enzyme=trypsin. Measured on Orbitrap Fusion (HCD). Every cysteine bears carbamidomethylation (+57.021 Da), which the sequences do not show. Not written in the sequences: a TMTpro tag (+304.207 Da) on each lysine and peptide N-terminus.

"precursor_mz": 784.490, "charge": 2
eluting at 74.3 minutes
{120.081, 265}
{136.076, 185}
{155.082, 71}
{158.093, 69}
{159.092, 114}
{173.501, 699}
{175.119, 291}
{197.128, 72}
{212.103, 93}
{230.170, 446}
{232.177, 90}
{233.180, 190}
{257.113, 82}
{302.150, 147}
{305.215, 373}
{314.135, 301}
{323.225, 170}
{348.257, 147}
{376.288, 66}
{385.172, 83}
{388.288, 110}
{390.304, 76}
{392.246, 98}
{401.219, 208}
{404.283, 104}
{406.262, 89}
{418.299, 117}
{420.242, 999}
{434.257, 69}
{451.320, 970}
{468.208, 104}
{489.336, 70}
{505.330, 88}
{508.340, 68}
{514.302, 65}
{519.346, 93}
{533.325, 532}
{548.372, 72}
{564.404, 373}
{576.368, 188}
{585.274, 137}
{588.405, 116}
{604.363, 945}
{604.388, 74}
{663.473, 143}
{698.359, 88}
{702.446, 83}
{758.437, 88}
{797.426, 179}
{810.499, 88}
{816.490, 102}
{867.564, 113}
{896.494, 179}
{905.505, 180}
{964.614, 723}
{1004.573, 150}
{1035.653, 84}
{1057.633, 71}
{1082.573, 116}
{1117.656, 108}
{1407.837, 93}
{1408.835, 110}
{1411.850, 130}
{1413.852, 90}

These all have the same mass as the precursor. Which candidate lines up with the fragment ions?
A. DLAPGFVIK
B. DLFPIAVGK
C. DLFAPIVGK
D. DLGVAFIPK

DLAPGFVIK, choice A.

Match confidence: 99%
Ion assignments: {"b1": 420.24, "y1": 451.32, "b3": 604.36, "y6": 964.61, "b2": 533.33, "whole tag": 305.22, "y2": 564.40, "imm F": 120.08, "internal PGFV": 401.22, "a3": 576.37, "b6": 905.51, "b7": 1004.57, "internal PGF": 302.15, "y3": 663.47, "y5": 867.56, "b8": 1117.66, "a1": 392.25, "a2": 505.33, "b5": 758.44, "y7": 1035.65, "internal PG": 155.08, "internal PGFVI": 514.30}